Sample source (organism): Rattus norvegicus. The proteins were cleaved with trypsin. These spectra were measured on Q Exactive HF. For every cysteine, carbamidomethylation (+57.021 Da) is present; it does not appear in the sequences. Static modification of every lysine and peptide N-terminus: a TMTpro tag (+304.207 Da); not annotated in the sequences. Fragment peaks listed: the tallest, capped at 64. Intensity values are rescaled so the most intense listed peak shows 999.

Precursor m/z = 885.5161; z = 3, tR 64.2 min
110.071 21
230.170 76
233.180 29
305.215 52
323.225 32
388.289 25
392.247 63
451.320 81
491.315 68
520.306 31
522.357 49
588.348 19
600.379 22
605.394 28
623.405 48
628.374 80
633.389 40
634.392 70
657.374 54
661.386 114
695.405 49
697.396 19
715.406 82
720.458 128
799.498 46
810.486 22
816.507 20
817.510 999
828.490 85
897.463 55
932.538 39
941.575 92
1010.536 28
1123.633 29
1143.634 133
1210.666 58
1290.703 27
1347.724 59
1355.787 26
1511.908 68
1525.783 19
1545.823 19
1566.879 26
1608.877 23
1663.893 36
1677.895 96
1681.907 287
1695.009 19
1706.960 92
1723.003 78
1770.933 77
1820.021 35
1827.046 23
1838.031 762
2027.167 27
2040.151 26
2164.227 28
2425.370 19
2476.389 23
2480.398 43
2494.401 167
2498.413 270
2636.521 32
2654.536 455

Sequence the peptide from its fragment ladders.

Precursor m/z = 885.5161, charge = 3+, neutral mass = 2653.526 Da.

From a start of water plus a proton (19.018), the y ions read from the C-terminal end:
y1 451.320: +432.302 = K(+304.21)
y2 522.357: +71.037 = A
y3 623.405: +101.048 = T
y4 720.458: +97.053 = P
y5 817.510: +97.052 = P
y6 932.538: +115.028 = D
y8 1511.908: +579.370 = a mass that would fit F + K(+304.21)
y 1827.046: +315.138 = a mass that would fit E + W
y 2027.167: +200.121 = a mass that would fit L/I + S, or T + V
y 2164.227: +137.060 = H
Remaining mass between the last y ion and MH+: 490.31 = a mass that would fit S + V, after taking off the terminal +304.21

b ions, from the N-terminus, starting at a proton (1.007):
b1 392.247: +391.240 = S with the terminal +304.21
b2 491.315: +99.068 = V
b3 628.374: +137.059 = H
b4 715.406: +87.032 = S
b5 828.490: +113.084 = L/I
b6 941.575: +113.085 = L/I
b8 1143.634: +202.059 = a mass that would fit A + M, or D + S
b9 1290.703: +147.069 = F
b10 1723.003: +432.300 = K(+304.21)
b11 1838.031: +115.028 = D

What the steps support is SVHSLL<gap 202.059>FKDPPTAK; they leave the rest open. Mass does not tell L from I, so L stands for either.

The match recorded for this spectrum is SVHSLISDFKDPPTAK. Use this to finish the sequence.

202.059 Da is SD, whose residues add up to 202.059.
Calculated mass 2653.526 Da; observed 2653.526 Da.

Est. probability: 99%
Fragment ions: imm. H = 110.071, intact tag = 305.215, b1 = 392.247, y1 = 451.320, b2 = 491.315, y2 = 522.357, a3 = 600.379, y3-H2O = 605.394, y3 = 623.405, b3 = 628.374, int. DFK = 695.405, b4-H2O = 697.396, b4 = 715.406, y4 = 720.458, y5-H2O = 799.498, b5-H2O = 810.486, y5 = 817.510, b5 = 828.490, y6 = 932.538, b6 = 941.575, y15-NH3++ = 1123.633, b8 = 1143.634, b9 = 1290.703, y8 = 1511.908, a10 = 1695.009, b10 = 1723.003, b11-H2O = 1820.021, y11 = 1827.046, b11 = 1838.031, y13 = 2027.167, y14 = 2164.227, p = 2654.536